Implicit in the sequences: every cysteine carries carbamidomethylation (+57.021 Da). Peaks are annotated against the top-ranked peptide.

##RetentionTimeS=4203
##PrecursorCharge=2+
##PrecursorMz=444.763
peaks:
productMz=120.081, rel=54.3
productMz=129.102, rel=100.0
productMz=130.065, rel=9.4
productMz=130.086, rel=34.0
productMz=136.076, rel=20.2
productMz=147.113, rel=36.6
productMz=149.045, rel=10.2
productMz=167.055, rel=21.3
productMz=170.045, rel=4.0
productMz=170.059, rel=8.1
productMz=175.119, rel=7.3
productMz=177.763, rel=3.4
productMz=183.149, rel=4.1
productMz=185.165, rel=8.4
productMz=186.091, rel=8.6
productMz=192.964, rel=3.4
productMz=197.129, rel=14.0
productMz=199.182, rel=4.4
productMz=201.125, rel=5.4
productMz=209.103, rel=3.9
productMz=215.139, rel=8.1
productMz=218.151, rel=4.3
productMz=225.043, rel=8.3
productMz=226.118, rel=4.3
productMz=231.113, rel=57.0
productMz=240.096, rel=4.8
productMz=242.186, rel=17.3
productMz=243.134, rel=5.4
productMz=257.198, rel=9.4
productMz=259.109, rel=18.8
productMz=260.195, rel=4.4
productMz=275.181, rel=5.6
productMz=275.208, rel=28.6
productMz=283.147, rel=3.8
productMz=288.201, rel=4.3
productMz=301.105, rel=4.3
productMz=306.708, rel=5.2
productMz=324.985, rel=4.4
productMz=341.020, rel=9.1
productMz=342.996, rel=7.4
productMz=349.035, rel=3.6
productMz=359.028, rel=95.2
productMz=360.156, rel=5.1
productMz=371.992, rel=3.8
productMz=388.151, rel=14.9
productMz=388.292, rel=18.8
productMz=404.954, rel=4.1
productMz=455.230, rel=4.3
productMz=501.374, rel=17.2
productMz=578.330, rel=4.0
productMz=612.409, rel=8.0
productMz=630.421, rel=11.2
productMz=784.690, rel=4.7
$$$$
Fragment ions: immonium F at 120.08, y(1)-H2O at 129.10, y(1)-NH3 at 130.09, y(1) at 147.11, internal EL-CO at 215.14, a(2) at 231.11, internal LK at 242.19, internal EL at 243.13, y(2)-H2O at 257.20, b(2) at 259.11, y(2) at 275.21, y(5)-H2O^2+ at 306.71, a(3) at 360.16, b(3) at 388.15, y(3) at 388.29, y(4) at 501.37, y(5)-H2O at 612.41, y(5) at 630.42
What it could be:
- [Gln->pyro-Glu]-QFELLKK 99%
Formula: C43H69N9O11
Backbone bonds with an ion: 5 of 6
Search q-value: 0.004
Measured neutral mass: 887.511 Da

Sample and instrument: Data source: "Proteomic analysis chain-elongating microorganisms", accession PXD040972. Sample conditions: organism: Clostridium kluyveri-dominated enrichment culture; material: cell pellet; medium: mineral medium. Protease used: trypsin. MS/MS on Q Exactive, fragmentation by HCD.